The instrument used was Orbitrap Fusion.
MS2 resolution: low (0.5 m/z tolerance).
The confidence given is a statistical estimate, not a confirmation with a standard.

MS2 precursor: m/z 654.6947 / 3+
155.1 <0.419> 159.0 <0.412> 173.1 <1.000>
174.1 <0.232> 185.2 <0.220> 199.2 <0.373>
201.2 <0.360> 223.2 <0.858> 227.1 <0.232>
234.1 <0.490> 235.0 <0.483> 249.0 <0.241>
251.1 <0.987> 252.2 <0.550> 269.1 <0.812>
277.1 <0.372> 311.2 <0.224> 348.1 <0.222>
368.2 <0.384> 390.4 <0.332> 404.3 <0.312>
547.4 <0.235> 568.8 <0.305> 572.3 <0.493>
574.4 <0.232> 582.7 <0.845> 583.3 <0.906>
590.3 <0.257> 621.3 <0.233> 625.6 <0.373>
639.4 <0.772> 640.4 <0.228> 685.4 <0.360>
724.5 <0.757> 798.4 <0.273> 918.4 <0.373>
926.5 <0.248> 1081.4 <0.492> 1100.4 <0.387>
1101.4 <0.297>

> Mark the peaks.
{"155.1": "y1 +K(+8)", "269.1": "y2 +N", "368.2": "y3 +V", "572.3": "y5 +GF", "685.4": "y6 +L", "798.4": "y7 +I", "926.5": "y9 +GA", "251.1": "b2 +HL", "621.3": "b5 +K(+8)PH", "311.2": "b5^2", "404.3": "b6^2 +W", "547.4": "b9^2 +NDG", "582.7": "b10^2 +A", "639.4": "b11^2 +I", "724.5": "b13^2 +LG", "223.2": "a2", "159.0": "Imm-W"}

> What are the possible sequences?
1. HLK(+8)PHWNDGAILGFVNK(+8) (firm, 99%)

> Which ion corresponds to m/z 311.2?
Ion b5^2 is the peak at m/z 311.2: the first 5 residues (HLKPH), charge 2+.

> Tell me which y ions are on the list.
y1, y2, y3, y5, y6, y7 and y9.

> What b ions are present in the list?
b2, b5, b6, b9, b10, b11 and b13.